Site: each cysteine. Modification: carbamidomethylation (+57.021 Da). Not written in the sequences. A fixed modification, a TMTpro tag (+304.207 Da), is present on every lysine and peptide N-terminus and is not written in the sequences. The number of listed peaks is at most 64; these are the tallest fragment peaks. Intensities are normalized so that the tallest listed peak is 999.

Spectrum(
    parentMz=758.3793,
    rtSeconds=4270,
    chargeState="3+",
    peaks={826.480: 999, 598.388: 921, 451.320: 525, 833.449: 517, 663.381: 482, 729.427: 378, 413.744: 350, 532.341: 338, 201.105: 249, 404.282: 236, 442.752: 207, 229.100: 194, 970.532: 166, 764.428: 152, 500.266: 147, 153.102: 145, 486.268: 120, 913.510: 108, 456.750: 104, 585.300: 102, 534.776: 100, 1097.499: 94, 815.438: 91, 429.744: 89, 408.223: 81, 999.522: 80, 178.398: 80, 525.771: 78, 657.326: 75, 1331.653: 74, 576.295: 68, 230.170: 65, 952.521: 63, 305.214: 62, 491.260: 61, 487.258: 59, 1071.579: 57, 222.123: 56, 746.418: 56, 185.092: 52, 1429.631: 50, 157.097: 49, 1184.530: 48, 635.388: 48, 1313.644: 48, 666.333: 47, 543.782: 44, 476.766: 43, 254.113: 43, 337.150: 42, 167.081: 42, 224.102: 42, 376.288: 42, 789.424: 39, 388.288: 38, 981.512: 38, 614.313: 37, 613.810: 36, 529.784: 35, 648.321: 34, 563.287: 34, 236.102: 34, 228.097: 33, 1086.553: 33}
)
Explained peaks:
* 826.48 = y4
* 598.39 = y2
* 451.32 = y1
* 833.45 = b5-H3PO4
* 663.38 = b3
* 729.43 = y3
* 413.74 = y4++
* 532.34 = b2
* 201.11 = int. PM-CO
* 404.28 = b1
* 229.10 = int. PM
* 970.53 = y6
* 764.43 = b4
* 913.51 = y5
* 1097.50 = b7-H2O
* 952.52 = y6-H2O
* 305.21 = cleaved tag
* 1071.58 = y7
* 746.42 = b4-H2O
* 185.09 = int. PS
* 1429.63 = b11-H2O
* 157.10 = int. PS-CO
* 1184.53 = b8-H2O
* 635.39 = a3
* 476.77 = y6-H2O++
* 167.08 = int. PS-H2O
* 376.29 = a1
Top hit: VQMTS(ph)PSSTGSPMFK
How sure: 0.98
Formula: C83[13C]14H160N19[15N]4O32PS2
Calculated mass: 2272.1130 Da
Mass error: +1.4 ppm
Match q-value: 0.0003
Protein: Nuclear pore complex protein Nup153 (NUP153, P49790)
Location: 512-526
Species: Homo sapiens
Measured neutral mass: 2272.116 Da

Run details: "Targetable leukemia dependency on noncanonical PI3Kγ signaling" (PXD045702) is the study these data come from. Material from Homo sapiens was analysed. Peptides were produced with trypsin as the protease. The spectra come from Orbitrap Fusion Lumos, and fragmentation was by HCD.